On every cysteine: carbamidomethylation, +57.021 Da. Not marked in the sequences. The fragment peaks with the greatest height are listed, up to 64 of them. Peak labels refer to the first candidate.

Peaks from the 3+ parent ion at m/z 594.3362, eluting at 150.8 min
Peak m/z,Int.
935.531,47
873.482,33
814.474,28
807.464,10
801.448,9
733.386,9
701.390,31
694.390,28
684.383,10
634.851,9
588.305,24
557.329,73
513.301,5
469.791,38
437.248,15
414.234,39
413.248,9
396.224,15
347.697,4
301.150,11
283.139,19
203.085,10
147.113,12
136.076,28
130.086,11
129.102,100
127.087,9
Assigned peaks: 147.113: y1 +K | 557.329: y5 | 694.390: y6 +H | 347.697: y6^2+ | 807.464: y7 +I | 935.531: y9 +GA | 634.851: y12^2+ +GYL | 684.383: y13^2+ +V | 301.150: b3 +DGK | 414.234: b4 +L | 513.301: b5 +V | 733.386: b7 +GY | 129.102: y1-H2O | 130.086: y1-NH3 | 283.139: b3-H2O | 396.224: b4-H2O | 136.076: imm. Y
First choice: DGKLVGYLGAIHPELAK
Match confidence: 99%
Other possibilities: none close
PTMs: none | Chemical formula: C82H133N21O23 | Calculated monoisotopic mass: 1779.9883 Da | Explained intensity: 67% | Backbone bonds with an ion: 9 of 16 | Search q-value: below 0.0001 | Protein: Phenylalanine--tRNA ligase beta subunit (pheT, Q88K22) | Residues: 653-669 | Measured neutral mass: 1779.987 Da | Order taken from the database: D1-K3, G6-Y7, G9-A10, P13-A16

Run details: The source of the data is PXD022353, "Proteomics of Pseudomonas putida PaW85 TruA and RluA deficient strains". This sample is of Pseudomonas putida KT2440 origin. Conditions of this sample: strain: PaW85 (KT2440 isogenic); material: whole cells; genotype: wild type; medium: M9 glucose + casamino acids; time: mid-log phase. enzyme=trypsin. The data come from LTQ Orbitrap XL.